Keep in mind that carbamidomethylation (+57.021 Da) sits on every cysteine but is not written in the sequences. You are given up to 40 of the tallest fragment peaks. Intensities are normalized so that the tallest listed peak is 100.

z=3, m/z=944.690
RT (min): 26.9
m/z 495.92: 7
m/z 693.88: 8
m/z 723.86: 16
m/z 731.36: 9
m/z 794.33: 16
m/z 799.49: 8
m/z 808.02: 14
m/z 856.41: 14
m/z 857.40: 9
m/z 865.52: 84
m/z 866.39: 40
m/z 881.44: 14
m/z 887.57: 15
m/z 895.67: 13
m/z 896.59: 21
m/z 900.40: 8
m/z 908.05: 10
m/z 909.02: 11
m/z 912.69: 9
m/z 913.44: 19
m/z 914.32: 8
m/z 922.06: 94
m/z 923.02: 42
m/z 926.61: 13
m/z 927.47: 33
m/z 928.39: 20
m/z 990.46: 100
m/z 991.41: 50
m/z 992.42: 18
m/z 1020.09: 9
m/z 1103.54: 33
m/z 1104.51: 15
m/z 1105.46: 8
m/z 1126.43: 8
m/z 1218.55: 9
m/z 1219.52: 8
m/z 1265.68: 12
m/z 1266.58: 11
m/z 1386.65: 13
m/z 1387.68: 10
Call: ATCCDDHEHCCPADLPVCDTDAGR
How sure: 90%
Other contenders: none
Modified residues: only the fixed ones
Molecular formula: C108H166N36O44S5
Calculated mass: 2831.0462 Da
From protein: Uncharacterized protein (CHLRE_09g407700v5, A0A2K3DFE4)
Protein's organism: Chlamydomonas reinhardtii
Measured neutral mass: 2831.048 Da
Identified fragments:
y7: 794.33
y9 +PV: 990.46
y9²⁺: 495.92
y10 +L: 1103.54
y11 +D: 1218.55
y13 +PA: 1386.65
y13²⁺: 693.88
y22³⁺: 887.57
b9: 1126.43
b11²⁺ +CC: 723.86
b13²⁺ +PA: 808.02
b14²⁺ +D: 865.52
b15²⁺ +L: 922.06
b17²⁺ +PV: 1020.09
b21²⁺: 1265.68
b14-H2O²⁺: 856.41
y9 13C: 991.41
y10 13C: 1104.51
y11 13C: 1219.52
y13 13C: 1387.68

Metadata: The sample was taken from Chlamydomonas reinhardtii. Recorded for this sample: run type: fraction series; material: whole cells; fraction: 50. The peptides come from proteins digested with trypsin. Fragmented using CID. Expect fragment mass errors of up to 0.5 m/z.